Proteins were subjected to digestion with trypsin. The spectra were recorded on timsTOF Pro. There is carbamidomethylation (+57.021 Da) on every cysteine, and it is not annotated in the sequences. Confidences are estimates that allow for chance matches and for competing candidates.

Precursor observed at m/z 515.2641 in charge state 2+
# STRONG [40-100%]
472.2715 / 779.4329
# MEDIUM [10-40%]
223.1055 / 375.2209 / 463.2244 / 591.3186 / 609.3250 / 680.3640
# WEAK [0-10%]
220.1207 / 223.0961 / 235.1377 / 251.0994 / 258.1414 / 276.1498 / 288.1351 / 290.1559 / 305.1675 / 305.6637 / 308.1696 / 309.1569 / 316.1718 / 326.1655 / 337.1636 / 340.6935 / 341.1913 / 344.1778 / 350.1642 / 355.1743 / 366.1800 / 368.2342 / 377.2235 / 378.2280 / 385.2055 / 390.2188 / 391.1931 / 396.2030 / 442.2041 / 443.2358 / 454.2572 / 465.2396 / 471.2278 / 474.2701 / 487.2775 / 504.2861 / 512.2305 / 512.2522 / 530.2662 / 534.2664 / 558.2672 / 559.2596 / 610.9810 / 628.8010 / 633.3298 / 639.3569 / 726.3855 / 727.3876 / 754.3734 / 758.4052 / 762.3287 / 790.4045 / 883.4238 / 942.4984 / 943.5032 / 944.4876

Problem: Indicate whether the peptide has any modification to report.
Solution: None.

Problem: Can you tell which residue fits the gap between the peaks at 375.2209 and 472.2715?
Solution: The observed gap, 97.0506, agrees with the residue mass of proline (P), 97.0528.

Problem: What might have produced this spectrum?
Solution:
  SYVAHPVEK 0.99

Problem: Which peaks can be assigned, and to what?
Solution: 276.15 (y(2)); 375.22 (y(3)); 472.27 (y(4)); 609.33 (y(5)); 305.17 (y(5) 2+); 680.36 (y(6)); 340.69 (y(6) 2+); 779.43 (y(7)); 390.22 (y(7) 2+); 942.50 (y(8)); 251.10 (b(2)); 350.16 (b(3)); 558.27 (b(5)); 754.37 (b(7)); 883.42 (b(8)); 258.14 (y(2)-H2O); 454.26 (y(4)-H2O); 591.32 (y(5)-H2O); 223.11 (a(2)); 530.27 (a(5)); 726.39 (a(7)); 308.17 (int. VAH); 326.17 (int. PVE); 463.22 (int. HPVE); 471.23 (int. YVAH); 943.50 (y(8) isotope)

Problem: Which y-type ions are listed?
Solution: y2, y3, y4, y5, y6, y7 and y8.

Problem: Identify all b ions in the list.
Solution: b2, b3, b5, b7 and b8.

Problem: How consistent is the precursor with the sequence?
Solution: Theory gives m/z 515.2718; the error is then -15.0 ppm.

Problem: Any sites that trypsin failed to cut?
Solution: None present.